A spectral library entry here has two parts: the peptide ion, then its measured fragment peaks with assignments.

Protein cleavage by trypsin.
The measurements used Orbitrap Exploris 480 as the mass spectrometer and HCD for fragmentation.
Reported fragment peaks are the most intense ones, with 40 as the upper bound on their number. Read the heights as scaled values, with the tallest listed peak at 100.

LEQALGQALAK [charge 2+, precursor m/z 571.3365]
```text
101.072, 9 imm Q
120.082, 4
129.103, 50 y1-H2O
147.114, 4 y1
175.120, 12
183.078, 5
200.104, 16
200.140, 14 y2-H2O
215.140, 16 a2
218.152, 4 y2
240.100, 4
243.136, 11 b2
255.145, 5
270.184, 3
272.173, 100
295.216, 3
311.138, 3
313.186, 4
313.228, 5 y3-H2O
331.238, 3 y3
371.193, 6 b3
402.272, 5 y4
441.265, 11
442.233, 3 b4
552.288, 3
587.355, 24 y6
698.332, 5
700.445, 17 y7
760.429, 6
771.477, 18 y8
827.384, 5
828.387, 9
831.460, 11
868.440, 5
869.436, 14
882.516, 8 y9-NH3
899.539, 13 y9
940.462, 7
941.466, 22
944.548, 13
```
Est. probability: 0.99